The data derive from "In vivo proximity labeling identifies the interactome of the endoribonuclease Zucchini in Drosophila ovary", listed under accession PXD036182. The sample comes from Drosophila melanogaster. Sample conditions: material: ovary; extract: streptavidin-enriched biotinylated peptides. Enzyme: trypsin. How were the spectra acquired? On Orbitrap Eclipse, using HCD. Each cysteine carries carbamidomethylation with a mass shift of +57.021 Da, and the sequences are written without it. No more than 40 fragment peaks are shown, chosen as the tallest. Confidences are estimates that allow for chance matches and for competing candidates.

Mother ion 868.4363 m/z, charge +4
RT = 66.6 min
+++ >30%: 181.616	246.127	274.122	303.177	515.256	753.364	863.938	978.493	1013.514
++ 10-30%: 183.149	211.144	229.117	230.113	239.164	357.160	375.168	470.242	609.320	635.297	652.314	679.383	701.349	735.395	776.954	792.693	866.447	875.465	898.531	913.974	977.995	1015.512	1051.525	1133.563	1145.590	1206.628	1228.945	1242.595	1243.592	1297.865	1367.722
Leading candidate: CITIKSTAISMYFEVEEKDLVFITHPDQR, 99%
Elemental formula: C155H244N38O48S2
Share of listed intensity explained: 64%
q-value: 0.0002
Protein match: Eukaryotic translation elongation factor 2 (eEF2, P13060)
What each peak is: 229.117 (internal-EV); 246.127 (a2); 274.122 (b2); 303.177 (y2); 357.160 (b3-H2O); 375.168 (b3); 470.242 (b4-H2O); 515.256 (y4); 609.320 (y15 3+); 652.314 (y5); 701.349 (y17 3+); 753.364 (y6); 863.938 (y14 2+); 866.447 (y7); 875.465 (b8); 977.995 (y16 2+); 978.493 (y16 2+ 13C); 1013.514 (y8); 1051.525 (y17 2+); 1206.628 (b11)